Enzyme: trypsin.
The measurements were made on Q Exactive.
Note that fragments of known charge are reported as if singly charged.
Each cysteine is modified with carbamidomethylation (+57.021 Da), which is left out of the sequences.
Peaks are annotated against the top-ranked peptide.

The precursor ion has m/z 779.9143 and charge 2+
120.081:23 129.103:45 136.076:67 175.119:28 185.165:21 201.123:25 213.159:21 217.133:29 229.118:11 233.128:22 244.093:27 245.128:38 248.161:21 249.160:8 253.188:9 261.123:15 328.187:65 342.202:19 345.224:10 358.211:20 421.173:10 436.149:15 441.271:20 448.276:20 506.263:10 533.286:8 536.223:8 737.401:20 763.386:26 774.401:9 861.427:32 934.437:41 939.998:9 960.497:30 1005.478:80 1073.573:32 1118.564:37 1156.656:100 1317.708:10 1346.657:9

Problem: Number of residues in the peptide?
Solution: Residues: 14.

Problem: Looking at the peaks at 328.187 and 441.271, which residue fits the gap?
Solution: The residue matching the gap of 113.084 is leucine or isoleucine (L/I), residue mass 113.084.

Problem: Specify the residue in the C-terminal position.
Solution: Arginine, i.e. R.

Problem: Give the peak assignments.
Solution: 175.119 -> y1 +R, 533.286 -> y4 +VVC, 934.437 -> y8, 1005.478 -> y9 +A, 1118.564 -> y10 +L, 213.159 -> b2 +LV, 328.187 -> b3 +D, 441.271 -> b4 +I, 185.165 -> a2, 342.202 -> internal DIL

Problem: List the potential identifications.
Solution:
1. LVDILATNADVVCR (99%)

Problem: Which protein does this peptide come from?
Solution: Adenylosuccinate synthetase (NEMVEDRAFT_v1g247608, A7SV96), residues 38 to 51; it is shared, with other genes numbering 1.